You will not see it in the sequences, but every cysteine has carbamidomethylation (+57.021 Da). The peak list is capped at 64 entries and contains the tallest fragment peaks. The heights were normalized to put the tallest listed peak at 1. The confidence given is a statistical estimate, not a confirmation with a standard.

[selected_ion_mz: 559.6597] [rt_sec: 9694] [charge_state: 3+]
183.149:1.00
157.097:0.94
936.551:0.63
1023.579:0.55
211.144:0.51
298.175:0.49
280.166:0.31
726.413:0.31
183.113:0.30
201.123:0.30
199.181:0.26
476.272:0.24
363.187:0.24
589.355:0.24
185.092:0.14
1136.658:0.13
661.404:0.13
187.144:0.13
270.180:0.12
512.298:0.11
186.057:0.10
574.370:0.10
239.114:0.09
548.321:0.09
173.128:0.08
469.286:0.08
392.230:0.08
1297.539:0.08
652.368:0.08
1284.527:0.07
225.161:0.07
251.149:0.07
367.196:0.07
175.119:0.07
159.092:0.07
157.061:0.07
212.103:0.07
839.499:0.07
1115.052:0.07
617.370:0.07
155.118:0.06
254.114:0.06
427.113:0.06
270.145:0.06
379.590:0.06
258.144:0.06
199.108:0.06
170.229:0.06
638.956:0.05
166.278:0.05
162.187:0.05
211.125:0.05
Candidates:
  GVLSSPLSPLHLLSEK (99%)
Calculated monoisotopic mass: 1675.9509 Da
Precursor error: +3.8 ppm
Intensity explained: 77%
Bond coverage: 10 of 15
Protein: Arf-GAP with dual PH domain-containing protein 2 (Adap2, Q3V340)
Precursor neutral mass: 1675.957 Da
What each peak is:
157.097  b2
173.128  internal-LS-CO
183.113  internal-LS-H2O
183.149  internal-PL-CO
185.092  internal-SP
201.123  internal-LS
211.144  internal-PL
251.149  internal-LH
258.144  y2-H2O
270.180  b3
280.166  internal-SPL-H2O
298.175  internal-SPL
363.187  y3
476.272  y4
512.298  y9²⁺
574.370  internal-PLHLL
589.355  y5
652.368  y12-NH3²⁺
661.404  internal-PLHLLS
726.413  y6
839.499  y7
936.551  y8
1023.579  y9
1136.658  y10

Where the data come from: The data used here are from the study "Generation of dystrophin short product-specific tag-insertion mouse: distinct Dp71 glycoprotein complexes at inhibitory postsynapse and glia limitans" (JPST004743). The material is from Mus musculus. Protease used: trypsin. Acquisition: HCD on Q Exactive.